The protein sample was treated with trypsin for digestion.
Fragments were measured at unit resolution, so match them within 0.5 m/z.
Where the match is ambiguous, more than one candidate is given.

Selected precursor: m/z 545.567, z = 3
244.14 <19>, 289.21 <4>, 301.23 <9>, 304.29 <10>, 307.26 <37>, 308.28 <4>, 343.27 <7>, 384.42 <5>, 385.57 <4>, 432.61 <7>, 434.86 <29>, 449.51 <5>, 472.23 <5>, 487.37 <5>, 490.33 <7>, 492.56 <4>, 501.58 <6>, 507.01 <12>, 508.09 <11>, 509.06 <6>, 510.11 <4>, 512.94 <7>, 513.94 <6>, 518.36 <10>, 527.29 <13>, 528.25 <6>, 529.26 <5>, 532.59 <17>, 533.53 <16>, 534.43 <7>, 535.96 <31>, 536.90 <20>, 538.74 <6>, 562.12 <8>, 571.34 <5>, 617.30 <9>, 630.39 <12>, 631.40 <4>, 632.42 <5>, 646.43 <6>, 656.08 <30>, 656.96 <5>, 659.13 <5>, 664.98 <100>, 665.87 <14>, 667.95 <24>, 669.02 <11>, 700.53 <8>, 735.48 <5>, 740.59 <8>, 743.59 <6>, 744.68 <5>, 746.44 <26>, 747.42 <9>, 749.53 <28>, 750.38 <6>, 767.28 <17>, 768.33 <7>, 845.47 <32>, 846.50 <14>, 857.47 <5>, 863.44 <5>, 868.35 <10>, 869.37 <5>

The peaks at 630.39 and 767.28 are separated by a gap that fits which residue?
Taking the difference yields 136.89, in agreement with histidine (H), residue mass 137.06.

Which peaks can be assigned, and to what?
307.26 y(2) +C(cam)K, 868.35 y(7), 434.86 y(7)++, 617.30 y(10)++ +LDH, 667.95 y(11)++ +T, 749.53 y(12)++ +Y, 301.23 b(2) +HY, 630.39 b(5) +TLD, 767.28 b(6) +H, 490.33 b(8)++ +PD, 664.98 b(11)++ +FSD, 656.08 y(5) or b(11)-H2O++, 631.40 b(5) isotope, 768.33 b(6) isotope, 869.37 y(7) isotope

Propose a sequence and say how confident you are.
HYTLDHPDFSDC(cam)K 99%

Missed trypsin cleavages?
None.

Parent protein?
FERM, RhoGEF and pleckstrin domain-containing protein 2 (A0A8W8IER1), residues 360 to 372; the same sequence is also encoded elsewhere (other genes: 1).

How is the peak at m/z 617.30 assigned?
The peak at m/z 617.30 belongs to y(10)++, i.e. the last 10 residues (LDHPDFSDCK), charge 2+.

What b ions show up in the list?
b2, b5, b6, b8 and b11.